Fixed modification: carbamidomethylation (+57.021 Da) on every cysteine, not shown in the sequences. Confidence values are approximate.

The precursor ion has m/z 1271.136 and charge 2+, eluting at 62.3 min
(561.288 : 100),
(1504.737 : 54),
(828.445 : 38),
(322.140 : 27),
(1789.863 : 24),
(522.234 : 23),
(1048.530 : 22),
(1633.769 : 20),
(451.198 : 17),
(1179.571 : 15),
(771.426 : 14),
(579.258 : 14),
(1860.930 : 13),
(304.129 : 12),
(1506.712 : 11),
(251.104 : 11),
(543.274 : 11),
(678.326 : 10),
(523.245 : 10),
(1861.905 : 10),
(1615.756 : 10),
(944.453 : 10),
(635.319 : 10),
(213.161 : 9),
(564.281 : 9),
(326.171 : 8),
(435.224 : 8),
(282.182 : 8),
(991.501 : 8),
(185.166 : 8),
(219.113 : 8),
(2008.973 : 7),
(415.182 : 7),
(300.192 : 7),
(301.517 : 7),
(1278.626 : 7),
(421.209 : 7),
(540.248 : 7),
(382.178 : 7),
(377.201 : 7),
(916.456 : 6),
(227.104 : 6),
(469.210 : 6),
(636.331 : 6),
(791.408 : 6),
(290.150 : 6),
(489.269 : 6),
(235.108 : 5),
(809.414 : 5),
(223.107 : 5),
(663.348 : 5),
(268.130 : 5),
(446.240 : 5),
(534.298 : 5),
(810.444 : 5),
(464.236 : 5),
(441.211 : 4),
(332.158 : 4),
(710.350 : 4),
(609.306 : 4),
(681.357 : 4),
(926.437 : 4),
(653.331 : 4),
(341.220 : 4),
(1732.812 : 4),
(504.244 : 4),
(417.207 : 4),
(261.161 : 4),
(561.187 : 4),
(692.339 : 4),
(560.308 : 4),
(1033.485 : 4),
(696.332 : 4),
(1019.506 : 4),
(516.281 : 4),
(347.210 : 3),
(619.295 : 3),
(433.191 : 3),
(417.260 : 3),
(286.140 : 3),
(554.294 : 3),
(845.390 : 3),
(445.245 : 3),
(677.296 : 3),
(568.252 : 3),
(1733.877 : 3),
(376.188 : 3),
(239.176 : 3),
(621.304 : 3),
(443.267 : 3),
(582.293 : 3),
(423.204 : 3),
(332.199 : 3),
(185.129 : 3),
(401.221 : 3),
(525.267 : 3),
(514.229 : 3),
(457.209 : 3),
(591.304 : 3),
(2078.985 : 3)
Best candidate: LVSYAFAGVEPEVMGYGPIPSTEK (prob. 0.99)
Modifications: none
Intensity explained: 67%
Bonds covered: 18 of 23
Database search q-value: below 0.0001
Precursor neutral mass: 2540.257 Da
Order not fixed by the main ion series: L1-V2, P11-E12, P18-I19, T22-K24
Peak identities: a2 (185.17), b2 (213.16), int AF (219.11), int SY-CO (223.11), int EP (227.10), int YA (235.11), int SY (251.10), int GVE-H2O (268.13), b3-H2O (282.18), int GVE (286.14), int AFA (290.15), b3 (300.19), int SYA-H2O (304.13), int SYA (322.14), int VEP (326.17), y3 (377.20), int YAF (382.18), int PSTE (415.18), int VSYA (421.21), b4-H2O (445.25), int VMGY (451.20), int PEVM (457.21), y4 (464.24), int SYAF (469.21), int PEVMG (514.23), b5-H2O (516.28), b5 (534.30), y5-H2O (543.27), y5 (561.29), b6-H2O (663.35), int PEVMGY (677.30), b6 (681.36), y7 (771.43), b8-H2O (791.41), b8 (809.41), y8-H2O (810.44), y8 (828.45), y9 (991.50), b10-H2O (1019.51), y10 (1048.53), y11 (1179.57), y12 (1278.63), y14 (1504.74), y15-H2O (1615.76), y15 (1633.77), y16 (1732.81), y17 (1789.86), y18 (1860.93), y20 (2078.99)

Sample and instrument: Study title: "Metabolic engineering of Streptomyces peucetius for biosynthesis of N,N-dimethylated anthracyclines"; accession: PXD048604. Species of origin: Streptomyces peucetius subsp. caesius. Protein cleavage by trypsin. The peptide ions were fragmented by HCD; the mass spectrometer was Q Exactive HF.